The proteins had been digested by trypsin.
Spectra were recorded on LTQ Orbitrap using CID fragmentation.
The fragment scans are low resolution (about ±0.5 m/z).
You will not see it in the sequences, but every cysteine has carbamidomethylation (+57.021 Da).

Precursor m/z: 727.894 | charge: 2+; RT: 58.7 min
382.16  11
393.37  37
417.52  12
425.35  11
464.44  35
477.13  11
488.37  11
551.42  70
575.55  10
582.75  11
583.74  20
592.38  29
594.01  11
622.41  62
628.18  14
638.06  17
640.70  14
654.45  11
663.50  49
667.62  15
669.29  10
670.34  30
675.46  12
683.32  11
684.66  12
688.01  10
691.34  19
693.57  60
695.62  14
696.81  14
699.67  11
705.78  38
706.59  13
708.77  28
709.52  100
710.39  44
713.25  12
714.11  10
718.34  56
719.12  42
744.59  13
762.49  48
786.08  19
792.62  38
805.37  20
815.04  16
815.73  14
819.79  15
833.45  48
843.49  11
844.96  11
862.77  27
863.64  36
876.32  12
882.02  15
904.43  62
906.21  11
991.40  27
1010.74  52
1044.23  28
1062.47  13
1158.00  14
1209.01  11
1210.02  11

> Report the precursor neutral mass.
1453.773 Da, found by subtracting 1.00728 from the m/z and multiplying the difference by 2.

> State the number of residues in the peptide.
Residue count: 14.

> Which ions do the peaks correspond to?
y3 +FAR at 393.37, y4 +A at 464.44, y5 +S at 551.42, y6 +A at 622.41, y7 +A at 693.57, y8 +V at 792.62, y9 +A at 863.64, y10 +F at 1010.74, y13 2+ +PLF at 684.66, b5 at 592.38, b6 +A at 663.50, b7 +V at 762.49, b8 +A at 833.45, b9 +A at 904.43, b7-H2O at 744.59, y7-H2O or y13-H2O 2+ at 675.46

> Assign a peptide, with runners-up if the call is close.
SPLFFAVAASAFAR - high

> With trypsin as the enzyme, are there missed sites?
It has none.

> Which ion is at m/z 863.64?
m/z 863.64 is y9: the last 9 residues (AVAASAFAR), charge 1+.

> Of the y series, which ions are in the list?
y3, y4, y5, y6, y7, y8, y9, y10 and y13.

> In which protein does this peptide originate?
Pentacotripeptide-repeat region of PRORP domain-containing protein (Tb09.211.3720, Q38DD7), residues 651 to 664.